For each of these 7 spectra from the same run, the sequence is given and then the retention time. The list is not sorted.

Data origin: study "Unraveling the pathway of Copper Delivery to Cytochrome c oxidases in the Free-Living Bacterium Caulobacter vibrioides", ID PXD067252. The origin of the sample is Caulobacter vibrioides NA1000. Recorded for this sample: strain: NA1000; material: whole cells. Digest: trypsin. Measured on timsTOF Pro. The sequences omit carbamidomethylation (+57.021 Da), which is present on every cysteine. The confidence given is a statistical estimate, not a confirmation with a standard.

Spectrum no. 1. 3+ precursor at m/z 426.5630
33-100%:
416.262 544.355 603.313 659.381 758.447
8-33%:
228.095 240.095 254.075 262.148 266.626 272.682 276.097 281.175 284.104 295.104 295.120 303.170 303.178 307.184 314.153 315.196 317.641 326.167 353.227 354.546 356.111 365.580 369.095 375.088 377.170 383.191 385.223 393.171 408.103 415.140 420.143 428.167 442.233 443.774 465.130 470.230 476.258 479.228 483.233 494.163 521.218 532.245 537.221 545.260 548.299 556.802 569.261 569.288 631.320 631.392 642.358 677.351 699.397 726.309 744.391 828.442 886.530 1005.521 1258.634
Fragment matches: 303.178 (y2 +QR) | 416.262 (y3 +L) | 544.355 (y4 +K) | 272.682 (y4++) | 659.381 (y5 +D) | 758.447 (y6 +V) | 886.530 (y7 +K) | 443.774 (y7++) | 642.358 (y5-NH3) | 556.802 (y9-H2O++)
Interpretation: FEDKVDKLQR
Confidence: 90%
Elution time: 18.5 minutes

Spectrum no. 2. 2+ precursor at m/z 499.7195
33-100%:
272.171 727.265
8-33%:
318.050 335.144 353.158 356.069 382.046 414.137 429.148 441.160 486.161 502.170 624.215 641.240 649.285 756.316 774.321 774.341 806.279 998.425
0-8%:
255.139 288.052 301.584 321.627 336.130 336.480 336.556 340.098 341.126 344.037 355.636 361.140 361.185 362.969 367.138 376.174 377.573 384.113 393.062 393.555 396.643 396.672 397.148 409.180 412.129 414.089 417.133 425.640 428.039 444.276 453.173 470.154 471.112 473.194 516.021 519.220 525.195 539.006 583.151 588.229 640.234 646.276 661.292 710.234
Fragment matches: 272.171 (y2 +PR) | 646.276 (y6) | 774.341 (y7 +Q) | 353.158 (b3 +SHQ) | 525.195 (b5 +GD) | 727.265 (b7 +SD) | 756.316 (y7-H2O) | 335.144 (b3-H2O) | 336.130 (b3-NH3) | 710.234 (b7-NH3) | 998.425 (parent)
Interpretation: SHQGDSDPR
Confidence: 98%
Elution time: 2.5 minutes

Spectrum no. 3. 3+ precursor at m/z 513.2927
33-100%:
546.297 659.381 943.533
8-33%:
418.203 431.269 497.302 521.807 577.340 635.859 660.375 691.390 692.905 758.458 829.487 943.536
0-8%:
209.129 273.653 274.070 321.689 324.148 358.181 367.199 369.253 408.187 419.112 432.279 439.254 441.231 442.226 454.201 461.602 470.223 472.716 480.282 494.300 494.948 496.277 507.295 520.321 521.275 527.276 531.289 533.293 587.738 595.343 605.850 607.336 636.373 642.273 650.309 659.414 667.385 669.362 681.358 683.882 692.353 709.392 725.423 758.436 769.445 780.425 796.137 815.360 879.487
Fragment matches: 431.269 (y4) | 546.297 (y5 +D) | 273.653 (y5++) | 659.381 (y6 +L) | 758.458 (y7 +V) | 829.487 (y8 +A) | 943.533 (y9 +N) | 521.807 (y10++ +V) | 635.859 (y12++ +DL) | 496.277 (b5) | 595.343 (b6 +V) | 709.392 (b7 +N) | 780.425 (b8 +A) | 879.487 (b9 +V) | 683.882 (y13-NH3++) | 577.340 (b6-H2O) | 692.353 (b7-NH3) | 507.295 (parent-H2O+++) | 439.254 (int. PLDL) | 442.226 (int. DLVN)
Interpretation: GPLDLVNAVLDAGRK
Confidence: 99%
Elution time: 45.7 minutes

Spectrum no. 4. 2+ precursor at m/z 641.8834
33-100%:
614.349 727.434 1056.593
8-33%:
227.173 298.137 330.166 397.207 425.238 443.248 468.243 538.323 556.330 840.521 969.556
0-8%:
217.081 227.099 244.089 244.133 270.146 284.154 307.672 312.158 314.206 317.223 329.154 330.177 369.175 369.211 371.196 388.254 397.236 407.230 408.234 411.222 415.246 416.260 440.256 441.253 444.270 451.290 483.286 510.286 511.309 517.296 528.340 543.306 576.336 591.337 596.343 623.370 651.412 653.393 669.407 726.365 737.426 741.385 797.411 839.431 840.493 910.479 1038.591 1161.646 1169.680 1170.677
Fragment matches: 317.223 (y3 +VAK) | 388.254 (y4 +A) | 517.296 (y5 +E) | 614.349 (y6 +P) | 727.434 (y7 +I) | 840.521 (y8 +L) | 969.556 (y9 +E) | 1056.593 (y10 +S) | 1169.680 (y11 +L) | 227.173 (b2 +LL) | 314.206 (b3 +S) | 443.248 (b4 +E) | 556.330 (b5 +L) | 669.407 (b6 +I) | 596.343 (y6-H2O) | 1038.591 (y10-H2O) | 576.336 (y11-H2O++) | 425.238 (b4-H2O) | 538.323 (b5-H2O) | 651.412 (b6-H2O) | 528.340 (a5) | 217.081 (int. SE) | 298.137 (int. PEA) | 330.166 (int. LSE) | 397.207 (int. PEAV) | 411.222 (int. IPEA) | 468.243 (int. PEAVA) | 1170.677 (y11 13C)
Interpretation: LLSELIPEAVAK
Confidence: 99%
Elution time: 40.2 minutes

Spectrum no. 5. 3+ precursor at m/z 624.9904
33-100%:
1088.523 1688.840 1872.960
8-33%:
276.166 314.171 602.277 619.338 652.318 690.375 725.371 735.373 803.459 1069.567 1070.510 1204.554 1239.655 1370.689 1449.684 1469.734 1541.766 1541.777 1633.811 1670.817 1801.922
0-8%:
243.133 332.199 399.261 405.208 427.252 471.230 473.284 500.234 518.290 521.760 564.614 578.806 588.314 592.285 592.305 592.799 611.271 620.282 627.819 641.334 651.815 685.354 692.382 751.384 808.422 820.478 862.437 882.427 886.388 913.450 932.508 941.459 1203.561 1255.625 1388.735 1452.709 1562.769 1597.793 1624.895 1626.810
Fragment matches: 276.166 (y2 +TR) | 405.208 (y3 +E) | 518.290 (y4 +L) | 619.338 (y5 +T) | 690.375 (y6 +A) | 803.459 (y7 +L) | 932.508 (y8 +E) | 1069.567 (y9 +H) | 685.354 (y11++ +HY) | 1541.766 (y13 +AT) | 1688.840 (y14 +F) | 1801.922 (y15 +L) | 332.199 (b3 +ALF) | 641.334 (b6 +ATH) | 941.459 (b8 +YH) | 471.230 (b8++) | 1070.510 (b9 +E) | 592.305 (b10++ +L) | 627.819 (b11++ +A) | 1597.793 (b14 +TLE) | 1452.709 (y12-H2O) | 1670.817 (y14-H2O) | 1872.960 (parent) | 243.133 (int. EL) | 314.171 (int. ELA) | 399.261 (int. LATL)
Interpretation: ALFATHYHELATLETR
Confidence: 99%
Elution time: 34.6 minutes

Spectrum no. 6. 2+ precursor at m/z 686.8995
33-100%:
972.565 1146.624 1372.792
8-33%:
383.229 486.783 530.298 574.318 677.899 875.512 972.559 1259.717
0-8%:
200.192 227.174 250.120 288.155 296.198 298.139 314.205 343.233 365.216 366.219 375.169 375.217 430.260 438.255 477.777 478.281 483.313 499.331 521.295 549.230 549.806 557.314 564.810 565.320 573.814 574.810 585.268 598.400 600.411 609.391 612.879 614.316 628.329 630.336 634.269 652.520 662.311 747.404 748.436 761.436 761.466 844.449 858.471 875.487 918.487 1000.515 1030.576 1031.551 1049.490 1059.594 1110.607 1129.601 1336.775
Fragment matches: 343.233 (y3 +PVK) | 499.331 (y4 +R) | 598.400 (y5 +V) | 761.466 (y6 +Y) | 875.512 (y7 +N) | 438.255 (y7++) | 972.565 (y8 +P) | 486.783 (y8++) | 1059.594 (y9 +S) | 530.298 (y9++) | 1146.624 (y10 +S) | 573.814 (y10++) | 1259.717 (y11 +L) | 227.174 (b2 +IL) | 314.205 (b3 +S) | 1030.576 (b9) | 858.471 (y7-NH3) | 478.281 (y8-NH3++) | 521.295 (y9-H2O++) | 1129.601 (y10-NH3) | 564.810 (y10-H2O++) | 296.198 (b3-H2O) | 383.229 (b4-H2O) | 1110.607 (b10-NH3) | 677.899 (parent-H2O++) | 1372.792 (parent) | 288.155 (int. LSS) | 630.336 (int. PNYVR)
Interpretation: ILSSPNYVRPVK
Confidence: 99%
Elution time: 25.6 minutes

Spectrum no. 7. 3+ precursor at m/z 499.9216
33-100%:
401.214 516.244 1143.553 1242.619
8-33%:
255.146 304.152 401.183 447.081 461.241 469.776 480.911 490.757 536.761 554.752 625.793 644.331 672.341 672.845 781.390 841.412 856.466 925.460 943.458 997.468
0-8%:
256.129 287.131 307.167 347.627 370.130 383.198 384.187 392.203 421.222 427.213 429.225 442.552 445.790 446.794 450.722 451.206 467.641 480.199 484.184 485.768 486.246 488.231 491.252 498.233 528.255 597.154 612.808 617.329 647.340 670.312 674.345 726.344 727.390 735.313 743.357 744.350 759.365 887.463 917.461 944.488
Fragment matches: 401.214 (y3 +PER) | 516.244 (y4 +D) | 644.331 (y5 +K) | 781.390 (y6 +H) | 536.761 (y9++ +AGY) | 1143.553 (y10 +A) | 1242.619 (y11 +V) | 672.341 (y12++ +T) | 480.911 (y13+++ +P) | 256.129 (b3 +GPT) | 287.131 (y2-NH3) | 384.187 (y3-NH3) | 498.233 (y4-H2O) | 612.808 (y11-H2O++) | 429.225 (int. YHK) | 486.246 (int. GYHK) | 672.845 (y12++ 13C)
Interpretation: GPTVAAGYHKDPER
Confidence: 99%
Elution time: 15.2 minutes